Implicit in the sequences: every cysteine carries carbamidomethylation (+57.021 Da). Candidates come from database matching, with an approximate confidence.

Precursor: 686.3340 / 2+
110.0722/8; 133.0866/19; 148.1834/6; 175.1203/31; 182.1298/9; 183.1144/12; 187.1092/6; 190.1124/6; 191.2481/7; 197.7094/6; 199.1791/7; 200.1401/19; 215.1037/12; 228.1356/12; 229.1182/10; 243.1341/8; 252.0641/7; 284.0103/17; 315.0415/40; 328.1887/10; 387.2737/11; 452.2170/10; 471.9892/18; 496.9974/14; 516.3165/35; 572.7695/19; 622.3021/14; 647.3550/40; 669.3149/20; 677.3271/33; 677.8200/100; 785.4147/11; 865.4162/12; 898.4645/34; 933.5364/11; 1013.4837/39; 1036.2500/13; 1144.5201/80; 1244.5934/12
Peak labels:
imm H: 110.0722
y1: 175.1203
a2: 200.1401
b2: 228.1356
int(EL): 243.1341
y3: 387.2737
y4: 516.3165
y9^2+: 572.7695
y10^2+: 622.3021
y5: 647.3550
parent-18^2+: 677.3271
parent-17^2+: 677.8200
y7: 898.4645
y8: 1013.4837
y9: 1144.5201
ID: QVMDNHMELVR, probability 0.99
Modifications: none
Chemical formula: C56H94N18O18S2
Bond coverage: 8 of 10
Protein match: Glutathione S-transferase Mu 5 (GSTM5, P46439)
Precursor neutral mass: 1370.653 Da
Order taken from the database: N5-H6, L9-V10

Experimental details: Origin (species): Homo sapiens. The fragments were produced by HCD.